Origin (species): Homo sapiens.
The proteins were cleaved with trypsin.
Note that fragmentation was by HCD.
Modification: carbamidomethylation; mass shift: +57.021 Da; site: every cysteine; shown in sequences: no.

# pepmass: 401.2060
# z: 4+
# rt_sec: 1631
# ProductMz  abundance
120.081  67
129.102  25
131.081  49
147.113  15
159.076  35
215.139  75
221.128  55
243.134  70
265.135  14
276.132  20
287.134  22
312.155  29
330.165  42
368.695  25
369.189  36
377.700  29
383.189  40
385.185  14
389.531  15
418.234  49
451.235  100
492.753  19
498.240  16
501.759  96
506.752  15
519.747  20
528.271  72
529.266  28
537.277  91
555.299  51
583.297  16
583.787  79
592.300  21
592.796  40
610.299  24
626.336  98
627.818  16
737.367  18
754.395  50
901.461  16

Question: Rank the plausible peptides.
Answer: LESAQATFQAHRDK, probability 99%

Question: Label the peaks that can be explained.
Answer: F immonium (120.081), y1-H2O (129.102), internal SA-CO (131.081), y1 (147.113), internal SA (159.076), a2 (215.139), b2 (243.134), internal FQ (276.132), internal SAQ (287.134), b3-H2O (312.155), b3 (330.165), y6-H2O++ (368.695), y6-NH3++ (369.189), y6++ (377.700), b4-H2O (383.189), y7++ (451.235), y8-H2O++ (492.753), y8++ (501.759), y9-H2O++ (528.271), b5 (529.266), y9++ (537.277), y4 (555.299), b11-H2O++ (583.787), y10-H2O++ (592.300), y5 (626.336), y11-H2O++ (627.818), y6-NH3 (737.367), y6 (754.395), y7 (901.461)

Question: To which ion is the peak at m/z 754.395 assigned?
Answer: m/z 754.395 is labelled y6, which refers to the last 6 residues (QAHRDK), charge 1+.

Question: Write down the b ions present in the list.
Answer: b2, b3 and b5.

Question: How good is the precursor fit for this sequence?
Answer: The error is -0.5 ppm relative to the theoretical m/z of 401.2062.

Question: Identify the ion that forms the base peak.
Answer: m/z 451.235 is due to y7++, that is, the last 7 residues (FQAHRDK), charge 2+.